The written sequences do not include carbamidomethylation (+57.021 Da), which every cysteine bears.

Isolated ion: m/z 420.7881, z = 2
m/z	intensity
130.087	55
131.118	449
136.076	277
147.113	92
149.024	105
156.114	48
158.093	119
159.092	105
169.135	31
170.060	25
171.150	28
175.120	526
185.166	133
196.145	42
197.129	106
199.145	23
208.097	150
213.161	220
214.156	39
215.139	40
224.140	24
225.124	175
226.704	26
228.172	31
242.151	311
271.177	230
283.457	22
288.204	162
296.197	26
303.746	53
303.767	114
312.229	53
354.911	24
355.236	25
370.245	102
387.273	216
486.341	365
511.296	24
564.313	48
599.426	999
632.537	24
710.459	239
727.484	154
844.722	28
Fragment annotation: y1 (175.120); y2 (288.204); y3 (387.273); y4 (486.341); y5 (599.426); y6 (727.484); b2 (242.151); b3 (355.236); y1-NH3 (158.093); y2-NH3 (271.177); y3-NH3 (370.245); y6-NH3 (710.459); b2-H2O (224.140); b2-NH3 (225.124); a2 (214.156); internal VV-CO (171.150); internal LV-CO (185.166); internal VV (199.145); internal LV (213.161); internal LVV (312.229)
Match: LQLVVLR [0.99]
Chemical formula: C39H73N11O9
Explained intensity: 68%
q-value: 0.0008
From protein: Tight junction protein 2 (TJP2, A0A3Q2HXA2)
Protein positions: 397-403
Species: Equus caballus

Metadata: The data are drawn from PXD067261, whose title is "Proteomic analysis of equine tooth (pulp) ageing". The sample derives from Equus caballus. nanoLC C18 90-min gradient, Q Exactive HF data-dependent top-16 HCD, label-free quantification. Conditions of this sample: material: dental pulp of cheek tooth; extract: guanidine hydrochloride extract. The protease used was trypsin. The data come from Q Exactive HF.